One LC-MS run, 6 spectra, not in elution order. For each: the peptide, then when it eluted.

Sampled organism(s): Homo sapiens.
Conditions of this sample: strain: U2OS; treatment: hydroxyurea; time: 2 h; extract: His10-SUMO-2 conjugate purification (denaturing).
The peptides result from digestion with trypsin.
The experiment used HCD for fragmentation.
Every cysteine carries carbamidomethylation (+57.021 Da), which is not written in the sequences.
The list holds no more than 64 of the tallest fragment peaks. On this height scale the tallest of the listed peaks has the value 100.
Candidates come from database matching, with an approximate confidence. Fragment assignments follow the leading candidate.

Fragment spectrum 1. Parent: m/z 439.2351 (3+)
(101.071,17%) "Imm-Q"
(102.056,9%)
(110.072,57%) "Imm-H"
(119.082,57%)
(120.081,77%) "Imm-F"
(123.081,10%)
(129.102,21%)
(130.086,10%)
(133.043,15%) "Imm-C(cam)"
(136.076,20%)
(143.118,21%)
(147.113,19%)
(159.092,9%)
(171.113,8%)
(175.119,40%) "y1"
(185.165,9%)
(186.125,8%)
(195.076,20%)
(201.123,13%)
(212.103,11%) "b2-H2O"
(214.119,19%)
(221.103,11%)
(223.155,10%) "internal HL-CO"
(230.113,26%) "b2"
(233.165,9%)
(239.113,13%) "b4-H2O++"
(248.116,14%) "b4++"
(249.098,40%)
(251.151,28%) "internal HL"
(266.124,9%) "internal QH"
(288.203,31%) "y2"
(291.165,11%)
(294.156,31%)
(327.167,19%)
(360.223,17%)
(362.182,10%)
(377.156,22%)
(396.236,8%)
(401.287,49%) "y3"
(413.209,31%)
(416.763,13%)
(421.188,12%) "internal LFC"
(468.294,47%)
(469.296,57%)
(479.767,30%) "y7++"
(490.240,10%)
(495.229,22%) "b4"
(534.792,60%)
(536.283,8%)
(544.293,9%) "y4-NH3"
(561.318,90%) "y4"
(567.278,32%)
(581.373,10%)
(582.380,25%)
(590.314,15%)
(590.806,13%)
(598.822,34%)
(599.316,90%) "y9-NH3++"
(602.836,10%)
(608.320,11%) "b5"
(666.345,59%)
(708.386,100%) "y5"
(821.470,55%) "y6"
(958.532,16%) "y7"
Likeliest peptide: TQQHLFCLIR, probability 0.99
Retention time: 61.6 min

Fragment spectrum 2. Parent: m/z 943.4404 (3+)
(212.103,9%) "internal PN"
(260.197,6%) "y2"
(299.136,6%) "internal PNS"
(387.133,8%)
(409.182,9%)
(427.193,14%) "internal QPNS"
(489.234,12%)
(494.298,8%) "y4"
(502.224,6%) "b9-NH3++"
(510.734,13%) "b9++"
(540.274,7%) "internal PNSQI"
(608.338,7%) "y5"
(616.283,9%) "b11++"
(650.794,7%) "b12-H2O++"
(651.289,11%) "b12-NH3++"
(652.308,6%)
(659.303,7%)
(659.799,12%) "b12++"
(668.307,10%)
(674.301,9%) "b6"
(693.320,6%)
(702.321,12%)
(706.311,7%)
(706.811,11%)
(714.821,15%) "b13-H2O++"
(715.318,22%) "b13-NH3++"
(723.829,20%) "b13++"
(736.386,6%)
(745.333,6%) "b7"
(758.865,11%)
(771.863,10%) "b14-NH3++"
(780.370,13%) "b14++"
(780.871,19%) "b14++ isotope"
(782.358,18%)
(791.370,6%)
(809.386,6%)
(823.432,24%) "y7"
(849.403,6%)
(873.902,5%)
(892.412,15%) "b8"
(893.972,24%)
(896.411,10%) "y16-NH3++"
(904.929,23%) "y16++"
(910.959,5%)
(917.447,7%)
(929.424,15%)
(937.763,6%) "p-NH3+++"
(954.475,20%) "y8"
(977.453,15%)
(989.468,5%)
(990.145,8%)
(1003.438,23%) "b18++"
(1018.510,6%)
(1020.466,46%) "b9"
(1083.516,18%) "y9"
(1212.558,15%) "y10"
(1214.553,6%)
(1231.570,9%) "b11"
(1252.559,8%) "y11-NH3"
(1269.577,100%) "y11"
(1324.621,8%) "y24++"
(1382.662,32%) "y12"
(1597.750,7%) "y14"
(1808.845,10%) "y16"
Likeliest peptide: [+43.0058]-HSTPHAAFQPNSQIGEEMSQNSFIK, probability 0.99
Retention time: 77.6 min

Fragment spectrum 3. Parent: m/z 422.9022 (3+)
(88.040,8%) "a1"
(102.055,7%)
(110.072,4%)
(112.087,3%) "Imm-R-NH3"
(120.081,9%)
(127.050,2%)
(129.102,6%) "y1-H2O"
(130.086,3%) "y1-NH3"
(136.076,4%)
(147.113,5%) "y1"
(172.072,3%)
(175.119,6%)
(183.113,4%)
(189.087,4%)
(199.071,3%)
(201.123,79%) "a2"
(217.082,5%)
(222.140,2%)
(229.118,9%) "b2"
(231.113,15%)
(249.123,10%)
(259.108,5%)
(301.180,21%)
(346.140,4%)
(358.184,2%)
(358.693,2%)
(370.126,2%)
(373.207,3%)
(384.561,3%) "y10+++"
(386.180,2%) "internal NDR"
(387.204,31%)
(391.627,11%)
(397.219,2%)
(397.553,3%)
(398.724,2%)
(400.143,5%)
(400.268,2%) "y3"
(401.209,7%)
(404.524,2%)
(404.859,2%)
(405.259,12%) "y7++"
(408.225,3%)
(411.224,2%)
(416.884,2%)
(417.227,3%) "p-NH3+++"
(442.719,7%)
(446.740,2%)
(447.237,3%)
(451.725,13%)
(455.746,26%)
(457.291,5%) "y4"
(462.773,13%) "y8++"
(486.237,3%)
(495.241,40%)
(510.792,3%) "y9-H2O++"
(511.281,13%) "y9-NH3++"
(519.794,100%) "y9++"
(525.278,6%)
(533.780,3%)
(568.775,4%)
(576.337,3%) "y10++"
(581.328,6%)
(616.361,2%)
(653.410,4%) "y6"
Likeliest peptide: DLNDRPVGPRK, probability 0.99
Retention time: 13.2 min

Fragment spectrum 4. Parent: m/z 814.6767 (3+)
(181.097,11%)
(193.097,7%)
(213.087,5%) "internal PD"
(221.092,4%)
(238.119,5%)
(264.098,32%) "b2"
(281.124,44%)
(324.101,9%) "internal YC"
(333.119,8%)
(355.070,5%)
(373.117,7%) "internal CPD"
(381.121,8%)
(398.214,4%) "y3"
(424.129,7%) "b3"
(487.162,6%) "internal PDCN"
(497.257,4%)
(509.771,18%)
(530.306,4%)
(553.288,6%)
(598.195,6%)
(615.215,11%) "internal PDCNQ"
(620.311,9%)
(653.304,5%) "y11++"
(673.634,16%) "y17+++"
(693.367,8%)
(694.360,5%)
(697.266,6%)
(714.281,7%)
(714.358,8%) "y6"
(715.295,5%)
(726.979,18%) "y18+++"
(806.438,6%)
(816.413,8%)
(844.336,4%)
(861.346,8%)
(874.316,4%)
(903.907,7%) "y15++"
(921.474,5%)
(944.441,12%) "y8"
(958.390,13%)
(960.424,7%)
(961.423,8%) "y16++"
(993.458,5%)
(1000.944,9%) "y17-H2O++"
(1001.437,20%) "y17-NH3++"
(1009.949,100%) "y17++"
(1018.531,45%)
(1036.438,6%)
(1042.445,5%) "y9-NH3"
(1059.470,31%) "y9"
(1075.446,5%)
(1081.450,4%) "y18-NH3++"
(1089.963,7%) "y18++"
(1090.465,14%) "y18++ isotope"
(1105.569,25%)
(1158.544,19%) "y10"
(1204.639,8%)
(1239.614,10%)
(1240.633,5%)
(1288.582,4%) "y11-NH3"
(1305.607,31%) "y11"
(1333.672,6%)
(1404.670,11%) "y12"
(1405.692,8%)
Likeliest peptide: [+43.0058]-GYCPDCNQVFVDETSTQNHK, probability 0.99
Likely also present: AVKPEPTNSSVEVSPDIYQQVR (3+, m/z 815.09): y4 530.306, y5 693.367, y7 921.474, y8 1018.531, y9 1105.569, y10 1204.639, b12 1239.614, y11 1333.672
Retention time: 61.0 min

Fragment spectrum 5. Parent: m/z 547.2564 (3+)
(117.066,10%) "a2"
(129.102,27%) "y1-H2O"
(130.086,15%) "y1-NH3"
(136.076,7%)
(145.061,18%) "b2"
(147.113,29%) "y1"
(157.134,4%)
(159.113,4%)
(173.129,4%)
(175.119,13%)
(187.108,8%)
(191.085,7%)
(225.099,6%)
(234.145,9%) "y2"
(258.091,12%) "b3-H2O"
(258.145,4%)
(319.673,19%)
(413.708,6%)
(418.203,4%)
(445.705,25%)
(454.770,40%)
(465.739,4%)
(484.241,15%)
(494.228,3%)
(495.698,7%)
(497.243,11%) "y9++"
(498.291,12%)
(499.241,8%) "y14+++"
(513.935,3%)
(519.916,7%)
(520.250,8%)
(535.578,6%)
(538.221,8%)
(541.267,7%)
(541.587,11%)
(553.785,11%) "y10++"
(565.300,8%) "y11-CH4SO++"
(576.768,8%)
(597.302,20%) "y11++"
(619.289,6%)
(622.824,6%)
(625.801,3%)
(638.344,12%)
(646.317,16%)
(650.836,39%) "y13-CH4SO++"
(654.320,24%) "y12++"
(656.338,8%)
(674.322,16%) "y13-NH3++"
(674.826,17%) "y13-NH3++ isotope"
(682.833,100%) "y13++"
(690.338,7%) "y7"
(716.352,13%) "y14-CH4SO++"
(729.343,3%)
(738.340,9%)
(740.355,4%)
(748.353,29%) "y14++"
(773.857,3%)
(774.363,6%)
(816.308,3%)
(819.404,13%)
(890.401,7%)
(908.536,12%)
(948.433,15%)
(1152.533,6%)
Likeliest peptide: GSMGNSIM[+15.9949]RPNSSASK, probability 0.99
Retention time: 16.6 min

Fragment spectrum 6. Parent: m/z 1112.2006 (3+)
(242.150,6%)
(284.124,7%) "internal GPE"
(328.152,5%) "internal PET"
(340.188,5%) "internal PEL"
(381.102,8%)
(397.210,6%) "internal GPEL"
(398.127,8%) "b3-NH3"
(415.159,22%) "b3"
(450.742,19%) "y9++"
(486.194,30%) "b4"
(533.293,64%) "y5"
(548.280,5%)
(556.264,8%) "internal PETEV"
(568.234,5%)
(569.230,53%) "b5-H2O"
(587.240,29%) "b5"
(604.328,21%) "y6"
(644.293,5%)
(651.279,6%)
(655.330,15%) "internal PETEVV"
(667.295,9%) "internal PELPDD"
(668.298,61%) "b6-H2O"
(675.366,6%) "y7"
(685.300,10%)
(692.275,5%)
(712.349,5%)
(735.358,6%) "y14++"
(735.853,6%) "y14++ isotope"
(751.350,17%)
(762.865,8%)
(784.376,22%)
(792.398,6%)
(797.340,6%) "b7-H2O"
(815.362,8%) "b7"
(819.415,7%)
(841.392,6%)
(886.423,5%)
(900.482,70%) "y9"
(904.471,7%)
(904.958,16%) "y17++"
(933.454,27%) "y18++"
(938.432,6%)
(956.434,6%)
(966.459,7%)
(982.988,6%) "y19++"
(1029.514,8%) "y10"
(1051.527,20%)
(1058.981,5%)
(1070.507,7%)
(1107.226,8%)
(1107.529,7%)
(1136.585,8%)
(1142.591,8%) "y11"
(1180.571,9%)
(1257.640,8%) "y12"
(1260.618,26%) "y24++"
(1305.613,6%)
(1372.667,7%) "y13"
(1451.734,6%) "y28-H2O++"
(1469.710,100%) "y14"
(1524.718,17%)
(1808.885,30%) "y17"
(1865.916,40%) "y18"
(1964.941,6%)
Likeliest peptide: [+43.0058]-QQDATVEPETEVVGPELPDDLEPQAAPTSTK, probability 0.99
Retention time: 95.4 min